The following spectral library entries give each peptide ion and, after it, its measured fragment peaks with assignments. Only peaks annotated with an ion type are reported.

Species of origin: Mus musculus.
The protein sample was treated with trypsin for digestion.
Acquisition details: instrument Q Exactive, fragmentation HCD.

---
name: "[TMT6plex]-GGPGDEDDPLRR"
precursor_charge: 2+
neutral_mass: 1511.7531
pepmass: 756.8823
peaks:
  112.087: 66  # immonium R-NH3
  157.109: 62  # y1-H2O
  158.093: 60  # y1-NH3
  175.119: 1000  # y1
  230.171: 267  # cleaved tag
  259.198: 25  # a1
  287.192: 110  # b1
  316.219: 52  # a2
  331.224: 52  # y2
  344.214: 125  # b2
  367.246: 189  # internal-PLR
  482.273: 20  # internal-DPLR
  498.288: 21  # b4
  523.347: 76  # y4-H2O
  524.330: 161  # y4-NH3
  541.358: 429  # y4
  613.315: 533  # b5
  639.359: 58  # y5-NH3
  656.385: 109  # y5
  669.827: 23  # b11++
  742.358: 25  # b6
  857.384: 300  # b7
  954.405: 91  # b8-H2O
  972.412: 651  # b8
Conf.: 99%

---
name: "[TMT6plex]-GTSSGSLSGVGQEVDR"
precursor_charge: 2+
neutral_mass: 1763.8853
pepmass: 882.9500
peaks:
  112.087: 74  # immonium R-NH3
  157.108: 65  # y1-H2O
  158.093: 124  # y1-NH3
  175.119: 1000  # y1
  186.088: 114  # internal-GQ
  230.171: 547  # cleaved tag
  244.129: 17  # internal-SGV
  259.197: 95  # a1
  273.119: 103  # y2-NH3
  287.192: 198  # b1
  290.146: 56  # y2
  315.131: 102  # internal-GQE
  360.245: 151  # a2
  370.229: 31  # b2-H2O
  388.240: 137  # b2
  389.215: 145  # y3
  447.276: 66  # a3
  457.262: 35  # b3-H2O
  475.272: 172  # b3
  518.256: 18  # y4
  534.309: 91  # a4
  544.293: 21  # b4-H2O
  562.304: 96  # b4
  619.325: 138  # b5
  678.363: 101  # a6
  688.346: 106  # b6-H2O
  703.336: 110  # y6
  706.357: 223  # b6
  791.447: 89  # a7
  801.431: 66  # b7-H2O
  819.444: 140  # b7
  842.401: 19  # y8-NH3
  859.428: 107  # y8
  873.943: 150  # prec-H2O++
  878.478: 61  # a8
  888.462: 28  # b8-H2O
  906.473: 131  # b8
  935.505: 23  # a9
  945.483: 63  # b9-H2O
  946.465: 72  # y9
  963.496: 223  # b9
  1034.563: 81  # a10
  1062.563: 125  # b10
  1119.584: 21  # b11
  1203.596: 59  # y12
  1290.627: 27  # y13
  1376.693: 29  # b13
  1377.674: 86  # y14
Conf.: 99%